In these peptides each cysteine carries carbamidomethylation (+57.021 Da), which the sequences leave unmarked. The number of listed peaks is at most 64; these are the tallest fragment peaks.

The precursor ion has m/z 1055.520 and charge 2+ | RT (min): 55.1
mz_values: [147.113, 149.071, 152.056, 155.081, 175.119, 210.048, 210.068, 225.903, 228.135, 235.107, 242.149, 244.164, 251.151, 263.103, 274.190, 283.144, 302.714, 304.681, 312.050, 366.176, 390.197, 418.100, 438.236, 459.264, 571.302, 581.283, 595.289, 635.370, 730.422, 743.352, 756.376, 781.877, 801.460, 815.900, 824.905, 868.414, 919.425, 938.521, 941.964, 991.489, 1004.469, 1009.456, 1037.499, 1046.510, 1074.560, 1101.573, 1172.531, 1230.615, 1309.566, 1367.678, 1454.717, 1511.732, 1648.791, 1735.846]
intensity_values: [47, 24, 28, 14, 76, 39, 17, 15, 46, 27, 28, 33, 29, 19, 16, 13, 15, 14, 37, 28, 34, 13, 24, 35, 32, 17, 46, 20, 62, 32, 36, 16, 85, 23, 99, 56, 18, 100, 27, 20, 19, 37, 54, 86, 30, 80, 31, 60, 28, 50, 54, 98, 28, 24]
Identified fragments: y1+ = 175.119, y2+ = 274.190, y4+ = 459.264, y7+ = 730.422, y8+ = 801.460, y9+ = 938.521, y10+ = 1101.573, y11+ = 1230.615, y12+ = 1367.678, y13+ = 1454.717, y14+ = 1511.732, y14++ = 756.376, y15+ = 1648.791, y15++ = 824.905, y16+ = 1735.846, y16++ = 868.414, y17++ = 941.964, b2+ = 228.135, b7+ = 743.352, b9+ = 1009.456, b10+ = 1172.531, b11+ = 1309.566, y15-H2O++ = 815.900, b5-H2O+ = 581.283, parent-H2O++ = 1046.510, internal-FS = 235.107
Best candidate: LNFSHGSHEYHAGTIANVR, probability 0.99
Theoretical neutral mass: 2109.0140 Da | Bond coverage: 14 of 18 | Source protein: Pyruvate kinase (pyk-1, B7WNA0) | Residues: 460-478 | Protein's organism: Caenorhabditis elegans | Neutral mass: 2109.025 Da | Order not fixed by the main ion series: L1-N2, G13-I15, A16-N17

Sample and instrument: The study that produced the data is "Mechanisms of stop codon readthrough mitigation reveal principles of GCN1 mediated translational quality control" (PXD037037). Species in the dataset: Caenorhabditis elegans and Homo sapiens. Proteolysis was carried out with trypsin. MS/MS on Q Exactive HF, fragmentation by HCD.